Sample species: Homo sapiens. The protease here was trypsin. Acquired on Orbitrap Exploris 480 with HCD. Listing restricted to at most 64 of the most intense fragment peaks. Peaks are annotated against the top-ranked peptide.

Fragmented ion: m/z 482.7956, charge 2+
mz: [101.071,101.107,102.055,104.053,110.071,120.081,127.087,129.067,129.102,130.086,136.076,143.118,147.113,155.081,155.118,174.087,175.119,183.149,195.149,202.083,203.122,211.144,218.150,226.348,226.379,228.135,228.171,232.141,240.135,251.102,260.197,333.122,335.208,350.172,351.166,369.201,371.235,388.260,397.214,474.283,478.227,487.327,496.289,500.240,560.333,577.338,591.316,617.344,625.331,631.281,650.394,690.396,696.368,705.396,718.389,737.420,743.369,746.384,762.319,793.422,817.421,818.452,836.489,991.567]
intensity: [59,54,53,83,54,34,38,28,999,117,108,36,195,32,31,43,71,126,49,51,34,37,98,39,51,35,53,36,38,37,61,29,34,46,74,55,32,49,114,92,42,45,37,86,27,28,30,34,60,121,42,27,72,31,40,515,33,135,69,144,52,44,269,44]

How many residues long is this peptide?
Residue count: 8.

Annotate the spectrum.
  129.102 y1-H2O
  737.420 y6
  836.489 y7
  147.113 y1
  130.086 y1-NH3
  136.076 imm. Y
  474.283 prec-NH3 2+
  260.197 y2
  101.071 imm. Q
  101.107 a1
  228.171 b2
  388.260 y3
  350.172 internal VSY
  487.327 y4
  650.394 y5
  211.144 b2-NH3
  371.235 y3-NH3
  705.396 b6
  577.338 b5

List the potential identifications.
KVSYVQLK - 99%

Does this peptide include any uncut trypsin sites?
1: after K1.

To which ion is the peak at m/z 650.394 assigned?
m/z 650.394, ion y5, the last 5 residues (YVQLK), charge 1+.

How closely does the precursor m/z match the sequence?
The calculated m/z comes out at 482.7949, for an error of +1.4 ppm.

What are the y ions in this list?
y1, y2, y3, y4, y5, y6 and y7.